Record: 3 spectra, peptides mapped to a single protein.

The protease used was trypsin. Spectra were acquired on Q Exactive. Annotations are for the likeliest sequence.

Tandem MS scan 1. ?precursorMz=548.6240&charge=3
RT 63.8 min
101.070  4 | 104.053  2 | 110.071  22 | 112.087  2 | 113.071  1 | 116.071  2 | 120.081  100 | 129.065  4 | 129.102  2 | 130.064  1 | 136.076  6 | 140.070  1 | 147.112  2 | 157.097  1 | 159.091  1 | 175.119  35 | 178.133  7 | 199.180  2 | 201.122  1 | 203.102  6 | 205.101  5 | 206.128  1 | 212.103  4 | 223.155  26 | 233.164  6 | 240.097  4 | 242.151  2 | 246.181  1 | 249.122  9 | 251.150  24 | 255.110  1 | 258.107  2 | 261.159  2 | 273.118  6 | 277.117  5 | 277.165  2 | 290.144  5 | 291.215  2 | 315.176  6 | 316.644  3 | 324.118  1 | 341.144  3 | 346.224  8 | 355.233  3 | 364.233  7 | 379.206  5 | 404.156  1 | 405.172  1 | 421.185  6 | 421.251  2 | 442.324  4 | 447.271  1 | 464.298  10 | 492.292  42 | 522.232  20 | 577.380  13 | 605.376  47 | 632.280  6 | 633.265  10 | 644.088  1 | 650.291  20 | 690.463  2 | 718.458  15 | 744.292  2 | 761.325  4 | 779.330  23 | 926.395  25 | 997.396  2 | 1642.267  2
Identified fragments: 120.081 is immonium F; 605.376 is b6; 492.292 is b5; 175.119 is y1; 223.155 is a2; 926.395 is y7; 251.150 is b2; 779.330 is y6; 110.071 is immonium H; 522.232 is y4; 650.291 is y5; 718.458 is b7; 577.380 is a6; 633.265 is y5-NH3; 464.298 is a5; 249.122 is int FE-CO; 346.224 is b3-H2O; 364.233 is b3; 421.185 is y3; 632.280 is y5-H2O; 273.118 is y2-NH3; 233.164 is int LF-CO; 290.144 is y2; 277.117 is int FE; 129.065 is int GA; 101.070 is immonium Q; 240.097 is int EQ-H2O; 761.325 is y6-H2O; 316.644 is y5-H2O(2+); 355.233 is int ILGA; 421.251 is b4; 104.053 is immonium M; 690.463 is a7; 112.087 is immonium R-NH3; 261.159 is int LF; 242.151 is int LGA; 258.107 is int EQ; 405.172 is int FEQ; 404.156 is y3-NH3
Possible identities:
#1 HILGAILFEQTMDR	0.99

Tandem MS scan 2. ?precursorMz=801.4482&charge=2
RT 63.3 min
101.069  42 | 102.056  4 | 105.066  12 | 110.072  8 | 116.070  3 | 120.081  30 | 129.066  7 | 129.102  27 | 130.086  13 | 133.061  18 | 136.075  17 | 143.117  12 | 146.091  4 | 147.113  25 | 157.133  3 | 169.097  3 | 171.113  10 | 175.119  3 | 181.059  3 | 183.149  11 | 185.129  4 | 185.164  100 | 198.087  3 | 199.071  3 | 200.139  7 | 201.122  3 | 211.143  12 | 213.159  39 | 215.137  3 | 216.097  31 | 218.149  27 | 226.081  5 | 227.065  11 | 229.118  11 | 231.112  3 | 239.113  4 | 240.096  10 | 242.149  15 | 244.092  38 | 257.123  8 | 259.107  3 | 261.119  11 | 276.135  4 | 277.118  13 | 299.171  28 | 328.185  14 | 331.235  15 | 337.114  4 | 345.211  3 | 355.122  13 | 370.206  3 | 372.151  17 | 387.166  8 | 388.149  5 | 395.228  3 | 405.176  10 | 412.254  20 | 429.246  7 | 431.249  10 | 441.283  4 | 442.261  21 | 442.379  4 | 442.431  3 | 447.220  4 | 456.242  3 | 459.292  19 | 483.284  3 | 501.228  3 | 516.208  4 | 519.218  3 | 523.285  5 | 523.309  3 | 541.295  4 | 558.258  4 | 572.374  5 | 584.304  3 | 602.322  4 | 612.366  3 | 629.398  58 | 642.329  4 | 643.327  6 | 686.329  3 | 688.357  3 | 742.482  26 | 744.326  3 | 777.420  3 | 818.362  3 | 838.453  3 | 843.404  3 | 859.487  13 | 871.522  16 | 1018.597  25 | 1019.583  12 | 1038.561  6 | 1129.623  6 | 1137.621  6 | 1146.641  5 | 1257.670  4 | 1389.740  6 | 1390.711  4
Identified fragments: 185.164 is a2; 629.398 is y6; 101.069 is immonium Q; 213.159 is b2; 244.092 is int DQ; 216.097 is int DQ-CO; 120.081 is immonium F; 299.171 is int GLQ; 218.149 is y2; 129.102 is y1-H2O; 742.482 is y7; 147.113 is y1; 1018.597 is y9; 442.261 is y4-NH3; 412.254 is int IGLQ; 459.292 is y4; 372.151 is int DQQ; 871.522 is y8; 242.149 is int LQ; 331.235 is y3; 328.185 is b3; 130.086 is y1-NH3; 277.118 is int FE; 143.117 is int IG-CO; 229.118 is int ID; 405.176 is int QFE; 171.113 is int IG; 257.123 is int QQ; 387.166 is int QFE-H2O; 200.139 is y2-H2O; 1389.740 is y12; 1129.623 is y10-NH3; 572.374 is y5; 1146.641 is y10; 447.220 is int FEIG; 276.135 is int QF; 185.129 is int IA; 441.283 is y4-H2O; 1257.670 is y11-NH3; 102.056 is immonium E; 519.218 is int DQQF; 201.122 is y2-NH3; 456.242 is b4; 157.133 is int IA-CO; 584.304 is b5; 259.107 is int FE-H2O; 612.366 is y6-NH3
Possible identities:
#1 VIDQQFEIGLQIAK	0.99

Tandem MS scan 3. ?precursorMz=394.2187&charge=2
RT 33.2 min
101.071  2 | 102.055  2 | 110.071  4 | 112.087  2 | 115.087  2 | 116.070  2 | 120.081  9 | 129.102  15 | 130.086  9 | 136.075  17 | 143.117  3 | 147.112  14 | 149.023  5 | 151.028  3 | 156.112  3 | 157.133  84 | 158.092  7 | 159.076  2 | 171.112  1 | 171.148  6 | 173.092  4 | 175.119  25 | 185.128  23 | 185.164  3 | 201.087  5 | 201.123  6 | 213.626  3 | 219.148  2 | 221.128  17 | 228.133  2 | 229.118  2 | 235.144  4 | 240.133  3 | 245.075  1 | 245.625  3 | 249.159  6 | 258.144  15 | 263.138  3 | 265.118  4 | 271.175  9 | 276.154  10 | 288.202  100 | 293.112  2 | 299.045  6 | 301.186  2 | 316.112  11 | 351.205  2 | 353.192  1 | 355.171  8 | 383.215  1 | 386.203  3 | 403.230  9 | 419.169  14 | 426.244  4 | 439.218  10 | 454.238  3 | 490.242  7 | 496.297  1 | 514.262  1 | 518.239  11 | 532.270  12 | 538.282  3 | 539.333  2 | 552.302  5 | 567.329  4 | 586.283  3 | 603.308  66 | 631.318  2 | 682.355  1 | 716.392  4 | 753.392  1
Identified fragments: 288.202 is y2; 157.133 is a2; 603.308 is y5; 175.119 is y1; 185.128 is b2; 532.270 is y4; 316.112 is int AED; 403.230 is y3; 271.175 is y2-NH3; 158.092 is y1-NH3; 201.123 is int DL-CO; 201.087 is int AE; 173.092 is int AE-CO; 716.392 is y6; 386.203 is y3-NH3; 586.283 is y5-NH3; 102.055 is immonium E; 229.118 is int DL; 112.087 is immonium R-NH3; 514.262 is y4-H2O; 245.075 is int ED
Possible identities:
#1 ALAEDLR	0.99

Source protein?
Fructose-bisphosphate aldolase class 1 (fda, A0AA87NQC8, Treponema medium).

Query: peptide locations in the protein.
HILGAILFEQTMDR (67-80), VIDQQFEIGLQIAK (155-168), ALAEDLR (264-270).

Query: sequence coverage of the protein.
Coverage 12% (35/295 residues).